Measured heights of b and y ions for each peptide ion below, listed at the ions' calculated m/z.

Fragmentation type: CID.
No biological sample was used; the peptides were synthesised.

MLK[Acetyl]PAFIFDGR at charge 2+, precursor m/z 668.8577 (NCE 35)
(232.140 2) "y2"
(245.132 2) "b2"
(347.167 2) "y3"
(415.237 52) "b3"
(494.236 5) "y4"
(546.795 31) "y9²⁺"
(583.327 2) "b5"
(603.338 2) "y10²⁺"
(607.320 5) "y5"
(730.396 4) "b6"
(754.388 3) "y6"
(825.425 2) "y7"
(843.480 4) "b7"
(922.478 100) "y8"
(990.548 2) "b8"
(1092.584 5) "y9"
(1105.575 2) "b9"

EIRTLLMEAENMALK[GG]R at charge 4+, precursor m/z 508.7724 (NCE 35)
(175.119 3) "y1"
(201.131 7) "y4³⁺"
(243.134 3) "b2"
(244.811 2) "y5³⁺"
(265.674 4) "y3²⁺"
(282.825 1) "y6³⁺"
(301.193 5) "y4²⁺"
(307.187 1) "b5²⁺"
(349.519 6) "y8³⁺"
(363.729 9) "b6²⁺"
(366.713 3) "y5²⁺"
(392.533 6) "y9³⁺"
(399.235 2) "b3"
(417.257 9) "y2"
(423.734 6) "y6²⁺"
(429.249 11) "b7²⁺"
(436.213 100) "y10³⁺"
(473.908 27) "y11³⁺"
(488.256 15) "y7²⁺"
(493.771 9) "b8²⁺"
(500.283 18) "b4"
(523.774 57) "y8²⁺"
(529.289 2) "b9²⁺"
(530.341 14) "y3"
(545.285 1) "y13³⁺"
(588.296 77) "y9²⁺"
(593.810 2) "b10²⁺"
(597.319 10) "y14³⁺"
(601.378 9) "y4"
(613.367 6) "b5"
(619.990 1) "b15³⁺"
(635.013 7) "y15³⁺"
(650.832 6) "b11²⁺"
(653.816 75) "y10²⁺"
(710.358 26) "y11²⁺"
(716.352 3) "b12²⁺"
(726.451 10) "b6"
(732.419 2) "y5"
(751.871 2) "b13²⁺"
(846.461 1) "y6"
(857.491 1) "b7"
(895.474 8) "y14²⁺"

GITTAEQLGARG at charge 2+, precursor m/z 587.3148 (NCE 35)
(232.140 4) "y2"
(272.160 2) "b3"
(303.178 6) "y3"
(360.199 20) "y4"
(373.208 18) "b4"
(444.245 6) "b5"
(473.283 10) "y5"
(502.262 14) "y10²⁺"
(549.799 100) "b11²⁺"
(558.804 9) "y11²⁺"
(573.288 3) "b6"
(601.342 7) "y6"
(701.346 5) "b7"
(730.384 21) "y7"
(801.421 22) "y8"
(814.430 15) "b8"
(871.452 6) "b9"
(902.469 7) "y9"
(942.489 7) "b10"
(1003.517 4) "y10"

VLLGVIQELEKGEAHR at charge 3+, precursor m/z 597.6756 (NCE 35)
(213.160 5) "b2"
(326.244 2) "b3"
(383.265 3) "b4"
(470.254 3) "y8²⁺"
(482.334 4) "b5"
(512.258 3) "y4"
(534.775 3) "y9²⁺"
(569.279 12) "y5"
(640.385 1) "b12²⁺"
(655.347 23) "y11²⁺"
(697.374 2) "y6"
(704.881 10) "y12²⁺"
(723.476 1) "b7"
(733.392 45) "y13²⁺"
(740.424 1) "b14²⁺"
(789.934 100) "y14²⁺"
(808.954 2) "b15²⁺"
(846.476 5) "y15²⁺"

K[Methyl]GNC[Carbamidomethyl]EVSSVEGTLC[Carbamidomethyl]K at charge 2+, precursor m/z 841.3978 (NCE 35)
(307.143 45) "y2"
(420.228 20) "y3"
(438.698 3) "b8²⁺"
(474.213 6) "b4"
(488.232 3) "b9²⁺"
(521.275 10) "y4"
(540.274 4) "y10²⁺"
(552.753 9) "b10²⁺"
(578.297 62) "y5"
(581.264 8) "b11²⁺"
(603.255 31) "b5"
(604.795 4) "y11²⁺"
(631.788 21) "b12²⁺"
(684.810 5) "y12²⁺"
(688.330 5) "b13²⁺"
(702.324 54) "b6"
(707.339 34) "y6"
(741.832 6) "y13²⁺"
(768.345 9) "b14²⁺"
(770.343 2) "y14²⁺"
(789.356 22) "b7"
(806.408 15) "y7"
(876.388 17) "b8"
(893.440 18) "y8"
(975.456 47) "b9"
(980.472 39) "y9"
(1079.540 22) "y10"
(1104.499 100) "b10"
(1161.521 15) "b11"
(1208.583 9) "y11"
(1262.568 36) "b12"
(1368.613 7) "y12"
(1375.652 69) "b13"
(1482.656 5) "y13"
(1535.683 14) "b14"
(1539.678 7) "y14"

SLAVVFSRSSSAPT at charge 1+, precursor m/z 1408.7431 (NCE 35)
(470.297 5) "b5"
(617.366 7) "b6"
(704.398 5) "b7"
(705.353 6) "y7"
(792.385 12) "y8"
(860.499 61) "b8"
(939.453 13) "y9"
(947.531 17) "b9"
(1034.563 22) "b10"
(1038.521 11) "y10"
(1121.595 58) "b11"
(1137.590 11) "y11"
(1192.632 100) "b12"
(1208.627 18) "y12"
(1289.685 41) "b13"
(1321.711 5) "y13"

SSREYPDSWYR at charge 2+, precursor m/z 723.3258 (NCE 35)
(331.172 4) "b3"
(338.182 1) "y2"
(460.215 5) "b4"
(524.262 2) "y3"
(611.294 100) "y4"
(623.278 7) "b5"
(636.270 3) "b10²⁺"
(679.810 2) "y10²⁺"
(823.373 25) "y6"
(835.358 95) "b7"
(922.390 5) "b8"
(986.437 14) "y7"
(1108.469 8) "b9"
(1115.479 9) "y8"
(1271.580 7) "y9"

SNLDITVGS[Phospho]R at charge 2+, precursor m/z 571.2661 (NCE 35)
(175.119 3) "y1"
(202.082 16) "b2"
(300.131 2) "y5²⁺"
(315.166 9) "b3"
(342.117 8) "y2"
(356.673 4) "y6²⁺"
(399.139 14) "y3"
(414.187 3) "y7²⁺"
(430.193 12) "b4"
(470.729 4) "y8²⁺"
(498.207 18) "y4"
(527.750 12) "y9²⁺"
(543.277 100) "b5"
(599.255 46) "y5"
(644.325 5) "b6"
(712.339 15) "y6"
(743.393 10) "b7"
(800.415 3) "b8"
(827.366 20) "y7"
(940.450 11) "y8"
(967.413 2) "b9"

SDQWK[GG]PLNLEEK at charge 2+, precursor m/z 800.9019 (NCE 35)
(276.155 2) "y2"
(331.125 4) "b3"
(405.198 2) "y3"
(517.204 12) "b4"
(518.282 7) "y4"
(542.803 2) "y8²⁺"
(632.325 6) "y5"
(635.843 12) "y9²⁺"
(699.872 6) "y10²⁺"
(745.409 2) "y6"
(757.386 1) "y11²⁺"
(759.342 40) "b5"
(842.462 100) "y7"
(969.479 3) "b7"
(1083.522 2) "b8"
(1084.600 21) "y8"
(1196.606 3) "b9"
(1270.679 5) "y9"
(1325.648 3) "b10"
(1454.691 2) "b11"

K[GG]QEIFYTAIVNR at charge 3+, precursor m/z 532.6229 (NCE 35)
(175.119 5) "y1"
(186.106 2) "b2²⁺"
(251.161 4) "y4²⁺"
(286.679 6) "y5²⁺"
(289.162 17) "y2"
(337.203 9) "y6²⁺"
(371.204 6) "b2"
(380.703 5) "b5²⁺"
(388.230 89) "y3"
(418.735 20) "y7²⁺"
(462.235 26) "b6²⁺"
(492.269 5) "y8²⁺"
(500.246 12) "b3"
(501.314 100) "y4"
(512.759 79) "b7²⁺"
(548.277 46) "b8²⁺"
(548.811 31) "y9²⁺"
(572.352 35) "y5"
(604.819 74) "b9²⁺"
(613.330 13) "b4"
(654.353 21) "b10²⁺"
(673.399 22) "y6"
(677.362 7) "y11²⁺"
(711.375 6) "b11²⁺"
(760.399 15) "b5"
(836.462 5) "y7"
(923.462 9) "b6"
(1024.510 2) "b7"
(1095.547 5) "b8"
(1096.615 3) "y9"